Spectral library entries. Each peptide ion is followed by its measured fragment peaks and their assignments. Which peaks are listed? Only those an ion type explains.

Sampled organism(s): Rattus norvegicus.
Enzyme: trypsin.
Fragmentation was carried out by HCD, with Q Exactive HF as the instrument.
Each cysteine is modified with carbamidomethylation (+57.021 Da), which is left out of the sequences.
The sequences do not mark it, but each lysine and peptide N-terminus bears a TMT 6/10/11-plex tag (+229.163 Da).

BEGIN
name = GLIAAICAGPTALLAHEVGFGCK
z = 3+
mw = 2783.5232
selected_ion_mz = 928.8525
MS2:
> (110.072,377) "imm(H)"
> (230.171,343) "tag ion"
> (376.276,385) "y1"
> (400.279,168) "b2"
> (513.361,259) "b3"
> (581.799,463) "y8(2+)"
> (584.396,249) "b4"
> (593.329,395) "y3"
> (740.400,269) "y4"
> (768.520,557) "b6"
> (797.419,1000) "y5"
> (880.506,174) "b16(2+)"
> (896.487,807) "y6"
> (945.029,489) "b17(2+)"
> (994.570,229) "b18(2+)"
> (999.586,484) "b8"
> (1025.533,611) "y7"
> (1056.607,553) "b9"
> (1162.589,632) "y8"
> (1233.625,511) "y9"
> (1346.702,248) "y10"
> (1622.954,185) "b15"
END
Certainty: 99%